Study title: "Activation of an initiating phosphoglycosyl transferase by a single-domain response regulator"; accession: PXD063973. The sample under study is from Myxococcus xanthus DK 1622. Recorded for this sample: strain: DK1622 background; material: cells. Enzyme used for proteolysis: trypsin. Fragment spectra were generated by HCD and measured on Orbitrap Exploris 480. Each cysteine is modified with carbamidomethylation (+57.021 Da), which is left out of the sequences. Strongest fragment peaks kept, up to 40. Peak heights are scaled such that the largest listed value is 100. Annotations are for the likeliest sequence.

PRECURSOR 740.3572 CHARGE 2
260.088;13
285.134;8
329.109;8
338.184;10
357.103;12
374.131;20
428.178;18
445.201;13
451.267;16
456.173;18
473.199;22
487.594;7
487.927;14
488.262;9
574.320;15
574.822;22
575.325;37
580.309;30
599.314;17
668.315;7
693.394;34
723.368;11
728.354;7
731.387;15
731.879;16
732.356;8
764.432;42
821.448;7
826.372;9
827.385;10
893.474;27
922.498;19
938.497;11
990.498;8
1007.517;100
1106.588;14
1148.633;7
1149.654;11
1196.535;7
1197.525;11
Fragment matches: 338.18 is y2 +YR; 451.27 is y3 +L; 580.31 is y4 +E; 693.39 is y5 +I; 764.43 is y6 +A; 893.47 is y7 +E; 1007.52 is y8 +N; 1106.59 is y9 +V; 260.09 is b3 +SGD; 374.13 is b4 +N; 473.20 is b5 +V; 990.50 is y8-17; 357.10 is b4-17; 456.17 is b5-17
First choice: SGDNVNEAIELYR (confidence 0.99)
Modifications: none
Precursor mass error: -0.2 ppm
Share of listed intensity explained: 53%
Backbone bonds with an ion: 9 of 12
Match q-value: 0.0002
Protein: Ribonucleoside-diphosphate reductase (MXAN_5057, Q1D2B1)
Taxon: Myxococcus xanthus
Observed mass: 1478.700 Da
Termini: one end was not made by the enzyme
Order not fixed by the main ion series: S1-D3, Y12-R13